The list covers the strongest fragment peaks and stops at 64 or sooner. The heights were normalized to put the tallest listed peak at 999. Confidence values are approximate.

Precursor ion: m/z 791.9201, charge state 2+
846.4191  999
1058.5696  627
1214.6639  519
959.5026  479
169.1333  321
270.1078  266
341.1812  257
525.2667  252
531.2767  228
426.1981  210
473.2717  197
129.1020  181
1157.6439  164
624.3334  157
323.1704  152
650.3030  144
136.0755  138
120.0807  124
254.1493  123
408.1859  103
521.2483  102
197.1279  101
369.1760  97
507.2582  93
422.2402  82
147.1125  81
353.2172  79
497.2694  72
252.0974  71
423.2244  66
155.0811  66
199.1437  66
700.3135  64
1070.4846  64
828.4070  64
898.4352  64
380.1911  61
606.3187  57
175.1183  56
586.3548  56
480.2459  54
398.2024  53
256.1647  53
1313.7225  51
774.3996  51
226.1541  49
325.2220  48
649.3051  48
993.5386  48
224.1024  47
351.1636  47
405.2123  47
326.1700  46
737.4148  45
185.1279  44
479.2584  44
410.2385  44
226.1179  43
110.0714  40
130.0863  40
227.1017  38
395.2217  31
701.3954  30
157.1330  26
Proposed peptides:
#1 DGPVGVVIPVEGTTDK, 0.99
Formula: C69H115N17O25
Calculated monoisotopic mass: 1581.8250 Da
Precursor mass error: +0.4 ppm
Explained intensity: 73%
Bond coverage: 8 of 15
Observed mass: 1581.826 Da
Matched peaks: 147.1125 (y1), 650.3030 (y6), 846.4191 (y8), 959.5026 (y9), 1058.5696 (y10), 1157.6439 (y11), 1214.6639 (y12), 1313.7225 (y13), 270.1078 (b3), 369.1760 (b4), 426.1981 (b5), 525.2667 (b6), 624.3334 (b7), 737.4148 (b8), 129.1020 (y1-H2O), 130.0863 (y1-NH3), 828.4070 (y8-H2O), 252.0974 (b3-H2O), 351.1636 (b4-H2O), 408.1859 (b5-H2O), 507.2582 (b6-H2O), 606.3187 (b7-H2O), 341.1812 (a4), 398.2024 (a5), 497.2694 (a6), 155.0811 (int. GP), 169.1333 (int. PV-CO), 197.1279 (int. PV), 199.1437 (int. VV), 254.1493 (int. GPV), 256.1647 (int. VGV), 326.1700 (int. PVE), 353.2172 (int. PVGV)

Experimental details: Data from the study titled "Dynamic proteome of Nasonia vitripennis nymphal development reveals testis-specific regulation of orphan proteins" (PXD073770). Derived from Nasonia vitripennis. Digestion protease: trypsin. Tandem mass spectra were obtained on Q Exactive HF.